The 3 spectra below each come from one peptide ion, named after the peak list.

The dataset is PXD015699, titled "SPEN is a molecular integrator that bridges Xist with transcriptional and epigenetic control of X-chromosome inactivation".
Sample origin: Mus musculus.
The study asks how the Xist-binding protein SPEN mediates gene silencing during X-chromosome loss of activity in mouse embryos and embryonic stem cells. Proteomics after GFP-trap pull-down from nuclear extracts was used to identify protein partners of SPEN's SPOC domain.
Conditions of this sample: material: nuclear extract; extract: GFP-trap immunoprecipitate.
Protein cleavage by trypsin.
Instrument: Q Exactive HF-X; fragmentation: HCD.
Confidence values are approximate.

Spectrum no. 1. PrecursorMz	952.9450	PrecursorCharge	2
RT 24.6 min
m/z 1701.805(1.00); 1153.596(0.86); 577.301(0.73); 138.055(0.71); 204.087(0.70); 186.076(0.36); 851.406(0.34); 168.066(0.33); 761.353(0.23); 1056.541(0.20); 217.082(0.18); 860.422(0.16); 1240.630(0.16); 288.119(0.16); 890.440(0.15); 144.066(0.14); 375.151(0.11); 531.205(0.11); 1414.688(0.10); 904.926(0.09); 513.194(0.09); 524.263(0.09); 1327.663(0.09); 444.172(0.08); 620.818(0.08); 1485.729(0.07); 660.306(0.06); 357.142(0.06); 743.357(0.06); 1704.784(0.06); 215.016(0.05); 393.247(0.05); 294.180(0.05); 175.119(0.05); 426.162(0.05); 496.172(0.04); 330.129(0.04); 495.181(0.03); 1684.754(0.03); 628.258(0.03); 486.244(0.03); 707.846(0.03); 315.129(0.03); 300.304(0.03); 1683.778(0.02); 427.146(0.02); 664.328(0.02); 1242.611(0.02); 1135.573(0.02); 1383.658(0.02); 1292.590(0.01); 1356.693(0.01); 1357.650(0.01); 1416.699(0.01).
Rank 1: SEASSSPPVVTSSSHSR with O-linked sugar of composition HexNAc1 (+203.079 Da); the site is not settled (very likely)
Explained peaks: Y0 1701.805; y11 1153.596; y11 2+ 577.301; oxonium HexNAc fragment 138.055; oxonium HexNAc 204.087; oxonium HexNAc-H2O 186.076; Y0 2+ 851.406; oxonium HexNAc-2H2O 168.066; y7 761.353; y10 1056.541; b2 217.082; y8 860.422; y12 1240.630; b3 288.119; oxonium HexNAc fragment 144.066; b4 375.151; b6-H2O 531.205; y14 1414.688; y13 1327.663; b5-H2O 444.172; y12 2+ 620.818; y15 1485.729; y6 660.306; b4-H2O 357.142; internal PPVV 393.247; internal PPV 294.180; y1 175.119; b7-H2O 628.258; y4 486.244; y14 2+ 707.846; y13 2+ 664.328

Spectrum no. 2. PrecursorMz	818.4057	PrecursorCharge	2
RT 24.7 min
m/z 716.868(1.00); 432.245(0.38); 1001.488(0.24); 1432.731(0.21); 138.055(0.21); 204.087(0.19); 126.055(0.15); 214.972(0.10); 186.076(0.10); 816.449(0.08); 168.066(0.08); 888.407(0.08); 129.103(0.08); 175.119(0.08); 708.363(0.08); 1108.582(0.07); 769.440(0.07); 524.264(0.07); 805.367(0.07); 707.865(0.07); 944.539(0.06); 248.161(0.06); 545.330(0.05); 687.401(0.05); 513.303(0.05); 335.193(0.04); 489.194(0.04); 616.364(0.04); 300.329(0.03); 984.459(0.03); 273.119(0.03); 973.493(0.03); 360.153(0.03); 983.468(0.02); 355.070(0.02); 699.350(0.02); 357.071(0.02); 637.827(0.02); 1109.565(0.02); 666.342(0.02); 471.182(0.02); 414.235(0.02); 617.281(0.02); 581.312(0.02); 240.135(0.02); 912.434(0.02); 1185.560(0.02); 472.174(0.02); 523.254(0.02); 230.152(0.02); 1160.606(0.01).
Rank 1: TGNSEKEAALPSTK, carrying O-linked sugar of composition HexNAc1 (+203.079 Da) at an undetermined site (very likely)
Explained peaks: Y0 2+ 716.868; y4 432.245; b10 1001.488; Y0 1432.731; oxonium HexNAc fragment 138.055; oxonium HexNAc 204.087; oxonium HexNAc-H2O 186.076; y8 816.449; oxonium HexNAc-2H2O 168.066; b9 888.407; y1-H2O 129.103; y9 944.539; y2 248.161; y5 545.330; y7 687.401; y3 335.193; b5 489.194; y6 616.364; b10-NH3 984.459; b3 273.119; a10 973.493; b4 360.153; b10-H2O 983.468; y12 2+ 637.827; y13 2+ 666.342; b5-H2O 471.182; y4-H2O 414.235; b6 617.281; b12 1185.560; b5-NH3 472.174; y2-H2O 230.152; y11 1160.606

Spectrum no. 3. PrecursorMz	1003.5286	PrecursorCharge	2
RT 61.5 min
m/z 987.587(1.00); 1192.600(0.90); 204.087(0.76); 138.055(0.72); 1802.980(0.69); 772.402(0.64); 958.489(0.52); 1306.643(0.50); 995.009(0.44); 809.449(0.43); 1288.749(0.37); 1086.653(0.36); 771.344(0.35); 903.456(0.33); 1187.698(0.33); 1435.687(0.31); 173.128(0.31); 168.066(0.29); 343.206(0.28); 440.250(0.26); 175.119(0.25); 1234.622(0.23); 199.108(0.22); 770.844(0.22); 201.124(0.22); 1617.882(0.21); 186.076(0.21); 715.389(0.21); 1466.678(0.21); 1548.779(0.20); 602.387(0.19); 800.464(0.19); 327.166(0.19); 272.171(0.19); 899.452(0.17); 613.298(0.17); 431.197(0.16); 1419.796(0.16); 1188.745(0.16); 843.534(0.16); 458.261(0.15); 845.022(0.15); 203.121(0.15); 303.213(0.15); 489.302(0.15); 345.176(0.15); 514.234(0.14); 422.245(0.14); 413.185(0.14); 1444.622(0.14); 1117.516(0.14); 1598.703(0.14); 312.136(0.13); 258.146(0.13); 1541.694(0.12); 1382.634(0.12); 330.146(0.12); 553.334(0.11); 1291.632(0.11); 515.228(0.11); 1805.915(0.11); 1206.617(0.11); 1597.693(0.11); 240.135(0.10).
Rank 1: GQPTMTTVGSAAVLAGTIK with O-linked sugar of composition HexNAc1 (+203.079 Da) (unlocalised) (very likely)
Explained peaks: y11 987.587; oxonium HexNAc 204.087; oxonium HexNAc fragment 138.055; Y0 1802.980; y17 2+ 809.449; y14 1288.749; y12 1086.653; y13 1187.698; oxonium HexNAc-2H2O 168.066; y17 1617.882; oxonium HexNAc-H2O 186.076; y6 602.387; internal QPT 327.166; internal PTMT 431.197; y15 1419.796; y9 843.534; y5 489.302; internal TVGS 345.176; internal PTM-H2O 312.136; internal TVG 258.146; internal PTM 330.146; b5 515.228; internal TVG-H2O 240.135